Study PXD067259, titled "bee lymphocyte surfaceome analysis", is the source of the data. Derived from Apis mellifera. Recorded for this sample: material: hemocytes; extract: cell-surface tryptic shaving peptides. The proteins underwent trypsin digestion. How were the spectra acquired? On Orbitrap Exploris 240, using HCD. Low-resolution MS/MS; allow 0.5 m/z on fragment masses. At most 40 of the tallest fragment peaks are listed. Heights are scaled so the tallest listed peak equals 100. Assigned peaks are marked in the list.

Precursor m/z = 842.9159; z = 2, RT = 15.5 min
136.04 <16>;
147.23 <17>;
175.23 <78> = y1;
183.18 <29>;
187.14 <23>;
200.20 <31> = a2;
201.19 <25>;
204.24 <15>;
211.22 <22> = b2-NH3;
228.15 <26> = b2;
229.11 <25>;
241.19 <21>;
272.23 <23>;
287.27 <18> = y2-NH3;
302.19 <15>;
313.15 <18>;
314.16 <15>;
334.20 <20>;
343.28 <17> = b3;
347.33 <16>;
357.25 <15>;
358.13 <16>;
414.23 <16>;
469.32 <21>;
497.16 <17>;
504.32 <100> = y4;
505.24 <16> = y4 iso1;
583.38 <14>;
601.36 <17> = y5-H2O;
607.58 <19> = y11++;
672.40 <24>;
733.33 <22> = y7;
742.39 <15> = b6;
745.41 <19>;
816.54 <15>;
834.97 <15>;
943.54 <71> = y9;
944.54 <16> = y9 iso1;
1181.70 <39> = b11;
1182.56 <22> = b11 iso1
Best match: NLDENRPIGGDSLER
ID confidence: 0.99
PTMs: none; Elemental formula: C68H113N23O27; Mass error: -0.2 ppm; Share of listed intensity explained: 54%; Cleavages seen: 7 of 14; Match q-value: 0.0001; Order not shown by the fragments: N1-L2, N5-R6, P7-I8, G9-D11, S12-E14